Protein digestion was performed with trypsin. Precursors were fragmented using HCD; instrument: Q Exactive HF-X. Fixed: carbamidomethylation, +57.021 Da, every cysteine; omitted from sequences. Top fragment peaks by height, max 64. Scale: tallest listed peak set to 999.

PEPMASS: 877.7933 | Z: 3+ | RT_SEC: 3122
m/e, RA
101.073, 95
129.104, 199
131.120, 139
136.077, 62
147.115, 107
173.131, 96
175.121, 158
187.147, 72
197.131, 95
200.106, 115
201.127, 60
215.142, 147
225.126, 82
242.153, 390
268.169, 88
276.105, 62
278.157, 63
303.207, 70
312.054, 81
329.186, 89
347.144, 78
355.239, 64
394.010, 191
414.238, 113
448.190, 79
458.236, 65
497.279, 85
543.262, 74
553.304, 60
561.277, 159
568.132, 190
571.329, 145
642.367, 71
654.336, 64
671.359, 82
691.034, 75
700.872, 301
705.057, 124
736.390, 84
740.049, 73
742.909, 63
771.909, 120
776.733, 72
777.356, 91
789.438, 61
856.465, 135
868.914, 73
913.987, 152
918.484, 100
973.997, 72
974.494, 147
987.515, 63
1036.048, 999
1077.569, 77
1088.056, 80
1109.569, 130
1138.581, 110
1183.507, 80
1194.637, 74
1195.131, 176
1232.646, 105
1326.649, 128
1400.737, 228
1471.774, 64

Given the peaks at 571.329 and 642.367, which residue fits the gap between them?
The separation is 71.038, consistent with alanine (A) at residue mass 71.037.

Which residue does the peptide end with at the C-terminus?
That is arginine (R).

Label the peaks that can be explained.
y1 175.12 | y5 571.33 | y6 642.37 | y7 789.44 | y8 918.48 | y11 1232.65 | y13 1400.74 | y13 2+ 700.87 | y14 1471.77 | y14 2+ 736.39 | y15 2+ 771.91 | y18 2+ 913.99 | y19 2+ 987.52 | y20 2+ 1036.05 | y21 2+ 1109.57 | b2 215.14 | b4 414.24 | b5 561.28 | y21-CH4SO 2+ 1077.57 | b2-H2O 197.13 | b3-H2O 268.17 | b5-CH4SO 497.28 | b5-H2O 543.26 | a2 187.15 | p-CH4SO 3+ 856.47 | internal-AQ 200.11 | internal-QM(ox) 276.11 | internal-AQM(ox) 347.14 | internal-TAQM(ox) 448.19 | Imm-Q 101.07

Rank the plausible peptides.
1. LTAQM(ox)PFGNIAAPAGEKEFAPIADR: 0.99